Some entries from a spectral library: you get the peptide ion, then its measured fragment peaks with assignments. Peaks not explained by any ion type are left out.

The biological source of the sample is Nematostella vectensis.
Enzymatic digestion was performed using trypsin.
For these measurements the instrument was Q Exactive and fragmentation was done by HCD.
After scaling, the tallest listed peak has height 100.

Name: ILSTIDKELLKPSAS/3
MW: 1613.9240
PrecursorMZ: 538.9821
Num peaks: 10
199.181 100 a2
227.175 27 b2
256.128 20 PSA internal
361.171 73 y4
489.268 26 y5
602.348 13 y6
694.883 38 y13++
751.424 19 y14++
900.503 23 b8
1087.603 12 y10
ID confidence: 0.99